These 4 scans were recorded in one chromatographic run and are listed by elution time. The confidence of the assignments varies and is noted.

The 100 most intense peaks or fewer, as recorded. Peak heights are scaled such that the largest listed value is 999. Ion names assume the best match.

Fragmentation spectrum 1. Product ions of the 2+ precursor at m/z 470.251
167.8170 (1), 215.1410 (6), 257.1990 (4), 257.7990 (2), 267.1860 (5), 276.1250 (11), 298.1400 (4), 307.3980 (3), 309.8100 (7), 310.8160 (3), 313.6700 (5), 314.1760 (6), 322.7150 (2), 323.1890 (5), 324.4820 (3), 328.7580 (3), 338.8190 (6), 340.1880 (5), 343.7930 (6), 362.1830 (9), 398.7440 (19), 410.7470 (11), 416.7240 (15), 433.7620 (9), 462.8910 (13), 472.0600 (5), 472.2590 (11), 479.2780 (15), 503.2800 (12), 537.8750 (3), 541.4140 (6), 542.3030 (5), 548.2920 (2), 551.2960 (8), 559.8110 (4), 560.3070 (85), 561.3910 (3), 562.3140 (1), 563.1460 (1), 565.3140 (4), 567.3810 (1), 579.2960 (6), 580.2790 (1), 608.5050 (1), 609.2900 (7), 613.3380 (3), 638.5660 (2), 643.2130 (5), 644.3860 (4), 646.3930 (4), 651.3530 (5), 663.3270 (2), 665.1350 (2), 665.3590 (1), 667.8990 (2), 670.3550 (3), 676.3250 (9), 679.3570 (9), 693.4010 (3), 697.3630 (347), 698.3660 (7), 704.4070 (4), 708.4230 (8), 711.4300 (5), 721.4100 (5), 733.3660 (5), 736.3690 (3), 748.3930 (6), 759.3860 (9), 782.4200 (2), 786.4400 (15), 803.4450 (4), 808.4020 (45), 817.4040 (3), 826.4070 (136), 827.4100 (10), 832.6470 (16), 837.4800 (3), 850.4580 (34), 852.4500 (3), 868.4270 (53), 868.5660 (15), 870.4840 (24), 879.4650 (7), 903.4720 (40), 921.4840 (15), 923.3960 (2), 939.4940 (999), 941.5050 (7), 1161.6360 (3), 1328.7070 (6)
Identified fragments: 276.13 y3 +GEA, 503.28 y5 +KV, 560.31 y6 +G, 697.36 y7 +H, 826.41 y8 +E, 565.31 b5, 721.41 b7 +VG, 850.46 b8 +E, 542.30 y6-H2O, 679.36 y7-H2O, 340.19 y7-H2O^2, 808.40 y8-H2O, 362.18 b3-H2O, 548.29 b5-NH3, 646.39 b6-H2O, 416.72 b8-H2O^2, 215.14 a2, 693.40 a7, 939.49 prec, 323.19 int HGK, 698.37 y7+i, 827.41 y8+i
Possible sequences: {"LEHGKVGEA": "near certain"}
Chemical formula: C40H66N12O14

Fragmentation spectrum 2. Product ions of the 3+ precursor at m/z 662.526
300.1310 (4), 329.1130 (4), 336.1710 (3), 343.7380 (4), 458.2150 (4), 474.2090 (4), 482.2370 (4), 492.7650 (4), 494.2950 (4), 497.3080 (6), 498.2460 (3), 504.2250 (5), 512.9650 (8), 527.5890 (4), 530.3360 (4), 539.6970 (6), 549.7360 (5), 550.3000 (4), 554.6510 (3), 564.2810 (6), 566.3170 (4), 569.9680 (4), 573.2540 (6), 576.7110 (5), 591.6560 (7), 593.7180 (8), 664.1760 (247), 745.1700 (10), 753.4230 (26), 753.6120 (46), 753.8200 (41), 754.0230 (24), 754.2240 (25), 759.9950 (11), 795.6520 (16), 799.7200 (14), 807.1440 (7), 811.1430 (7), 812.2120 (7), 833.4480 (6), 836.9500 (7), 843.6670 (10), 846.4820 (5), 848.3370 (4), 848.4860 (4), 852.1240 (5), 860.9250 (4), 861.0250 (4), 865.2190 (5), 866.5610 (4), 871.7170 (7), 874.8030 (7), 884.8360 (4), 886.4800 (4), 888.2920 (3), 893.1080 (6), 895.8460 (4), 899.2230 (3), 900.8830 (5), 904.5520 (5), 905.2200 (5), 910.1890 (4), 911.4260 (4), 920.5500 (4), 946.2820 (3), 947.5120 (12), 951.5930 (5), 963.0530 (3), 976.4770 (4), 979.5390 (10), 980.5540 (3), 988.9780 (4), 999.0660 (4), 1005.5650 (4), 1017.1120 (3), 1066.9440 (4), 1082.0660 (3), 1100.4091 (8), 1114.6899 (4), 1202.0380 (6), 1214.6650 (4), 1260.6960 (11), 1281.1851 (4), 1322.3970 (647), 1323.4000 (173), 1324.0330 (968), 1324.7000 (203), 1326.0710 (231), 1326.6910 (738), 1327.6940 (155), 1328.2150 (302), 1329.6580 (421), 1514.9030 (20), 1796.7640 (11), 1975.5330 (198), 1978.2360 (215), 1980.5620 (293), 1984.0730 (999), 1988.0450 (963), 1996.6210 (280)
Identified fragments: no ion series assigned
Possible sequences: no confident match

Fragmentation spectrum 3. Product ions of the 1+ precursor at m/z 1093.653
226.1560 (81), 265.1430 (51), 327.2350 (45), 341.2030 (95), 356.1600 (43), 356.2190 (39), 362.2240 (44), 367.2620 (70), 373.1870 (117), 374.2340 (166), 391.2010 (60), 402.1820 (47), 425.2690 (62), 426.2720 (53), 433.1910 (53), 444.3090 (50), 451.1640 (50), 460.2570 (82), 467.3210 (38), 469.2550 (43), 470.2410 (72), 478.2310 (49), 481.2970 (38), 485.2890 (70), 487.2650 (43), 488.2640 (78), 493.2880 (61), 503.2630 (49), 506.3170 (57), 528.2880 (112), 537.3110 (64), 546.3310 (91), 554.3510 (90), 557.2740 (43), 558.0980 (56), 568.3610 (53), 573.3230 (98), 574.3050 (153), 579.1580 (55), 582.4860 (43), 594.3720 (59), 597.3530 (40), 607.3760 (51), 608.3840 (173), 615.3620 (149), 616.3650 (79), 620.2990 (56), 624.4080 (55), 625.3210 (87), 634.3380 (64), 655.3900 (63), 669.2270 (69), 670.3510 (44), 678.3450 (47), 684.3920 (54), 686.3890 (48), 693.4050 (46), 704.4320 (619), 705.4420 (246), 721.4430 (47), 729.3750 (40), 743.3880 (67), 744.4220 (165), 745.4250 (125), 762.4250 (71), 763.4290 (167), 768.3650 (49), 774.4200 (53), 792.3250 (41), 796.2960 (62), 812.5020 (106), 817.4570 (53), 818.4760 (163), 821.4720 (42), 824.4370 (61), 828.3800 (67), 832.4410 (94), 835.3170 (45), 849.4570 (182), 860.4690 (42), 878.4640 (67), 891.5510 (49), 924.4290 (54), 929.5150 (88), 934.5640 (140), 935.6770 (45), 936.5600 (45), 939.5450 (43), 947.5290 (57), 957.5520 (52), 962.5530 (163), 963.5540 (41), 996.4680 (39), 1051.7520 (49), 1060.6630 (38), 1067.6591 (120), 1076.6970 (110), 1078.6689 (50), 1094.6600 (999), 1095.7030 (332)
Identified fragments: 607.38 y5, 704.43 y6 +P, 818.48 y7 +N, 487.27 b4, 615.36 b5 +K, 762.43 b6 +F, 849.46 b7 +S, 962.55 b8 +I, 469.26 b4-H2O, 470.24 b4-NH3, 597.35 b5-H2O, 744.42 b6-H2O, 832.44 b7-NH3, 362.22 a3, 821.47 a7, 460.26 int PKFS, 616.37 b5+i, 705.44 y6+i, 745.43 b6-H2O+i, 963.55 b8+i
Possible sequences: {"FKNPKFSIL": "near certain"}
Chemical formula: C54H84N12O12

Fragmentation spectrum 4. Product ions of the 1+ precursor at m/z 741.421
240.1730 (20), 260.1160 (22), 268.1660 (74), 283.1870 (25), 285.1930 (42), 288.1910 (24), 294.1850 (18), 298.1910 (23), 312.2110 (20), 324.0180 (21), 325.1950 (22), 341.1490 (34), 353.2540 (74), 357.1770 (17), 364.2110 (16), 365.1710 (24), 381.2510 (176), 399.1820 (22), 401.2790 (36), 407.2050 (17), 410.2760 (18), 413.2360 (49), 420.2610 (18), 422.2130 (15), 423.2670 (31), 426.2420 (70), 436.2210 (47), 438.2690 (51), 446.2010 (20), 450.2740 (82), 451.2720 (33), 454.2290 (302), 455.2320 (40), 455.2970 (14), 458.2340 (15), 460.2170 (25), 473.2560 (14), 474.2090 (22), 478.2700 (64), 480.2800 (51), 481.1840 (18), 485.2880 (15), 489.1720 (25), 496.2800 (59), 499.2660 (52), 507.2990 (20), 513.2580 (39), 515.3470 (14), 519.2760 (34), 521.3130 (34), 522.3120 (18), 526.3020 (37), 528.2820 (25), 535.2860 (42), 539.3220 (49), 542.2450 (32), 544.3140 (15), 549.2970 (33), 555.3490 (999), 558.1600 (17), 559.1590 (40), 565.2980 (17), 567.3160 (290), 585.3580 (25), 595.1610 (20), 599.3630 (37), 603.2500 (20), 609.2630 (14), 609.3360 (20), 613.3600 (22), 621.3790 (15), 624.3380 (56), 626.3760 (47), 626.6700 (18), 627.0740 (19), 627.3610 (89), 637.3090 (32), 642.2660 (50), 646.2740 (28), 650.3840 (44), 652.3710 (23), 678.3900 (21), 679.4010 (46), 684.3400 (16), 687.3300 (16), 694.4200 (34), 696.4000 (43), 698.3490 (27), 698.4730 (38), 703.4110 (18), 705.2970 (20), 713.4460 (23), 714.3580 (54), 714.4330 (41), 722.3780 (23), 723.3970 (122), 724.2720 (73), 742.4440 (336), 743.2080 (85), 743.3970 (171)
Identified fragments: 288.19 y3 +LGV, 401.28 y4 +L, 555.35 y6 +PG, 626.38 y7 +A, 341.15 b4, 454.23 b5 +L, 567.32 b6 +L, 624.34 b7 +G, 436.22 b5-H2O, 549.30 b6-H2O, 426.24 a5, 539.32 a6, 723.40 prec-H2O, 268.17 int PGL, 381.25 int PGLL, 438.27 int PGLLG, 455.23 b5+i
Possible sequences: {"DAPGLLGV": "likely", "GEPGLLVG": "long shot", "PGADIIGV": "long shot"}

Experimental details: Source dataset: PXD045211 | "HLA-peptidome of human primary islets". Sample species: Homo sapiens. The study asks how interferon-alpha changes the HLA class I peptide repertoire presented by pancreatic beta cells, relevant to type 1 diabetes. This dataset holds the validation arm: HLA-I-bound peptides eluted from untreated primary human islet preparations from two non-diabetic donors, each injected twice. Islets lysed by bead beating in IGEPAL buffer; HLA-I complexes immunoprecipitated with W6/32 beads, peptides acid-eluted, 5 kDa filtered, C18 cleaned; nanoElute Aurora C18 60 min gradient on timsTOF SCP, DDA-PASEF. Conditions of this sample: material: pancreatic islets; clinical group: non-diabetic donor; treatment: none (untreated); extract: HLA class I-bound peptides (W6/32 immunoprecipitation). Sample preparation did not include digestion with a protease. Tandem mass spectra were obtained on timsTOF SCP.